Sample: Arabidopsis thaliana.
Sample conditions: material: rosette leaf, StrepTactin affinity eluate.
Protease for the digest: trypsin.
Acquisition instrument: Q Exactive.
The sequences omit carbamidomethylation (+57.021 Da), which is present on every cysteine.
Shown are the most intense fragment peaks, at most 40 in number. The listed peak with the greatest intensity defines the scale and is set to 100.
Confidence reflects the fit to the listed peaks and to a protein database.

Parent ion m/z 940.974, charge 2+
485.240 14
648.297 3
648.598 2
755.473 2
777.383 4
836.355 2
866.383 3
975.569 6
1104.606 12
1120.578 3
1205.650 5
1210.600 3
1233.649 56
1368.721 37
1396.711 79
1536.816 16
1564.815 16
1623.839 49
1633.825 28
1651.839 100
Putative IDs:
  IRITGITGYEEYPASPN (confidence 0.90)
Modified residues: none | Bond coverage: 7 of 16 | Termini: one end was not made by the enzyme | Order not shown by the fragments: I1-T7, G8-Y9, P13-A14, P16-N17
Peak labels: 485.24 -> y5 | 648.30 -> y6 | 755.47 -> b7 | 975.57 -> b9 | 1104.61 -> b10 | 1205.65 -> a11 | 1233.65 -> b11 | 1368.72 -> a12 | 1396.71 -> b12 | 1536.82 -> a14 | 1564.82 -> b14 | 1623.84 -> a15 | 1633.83 -> b15-H2O | 1651.84 -> b15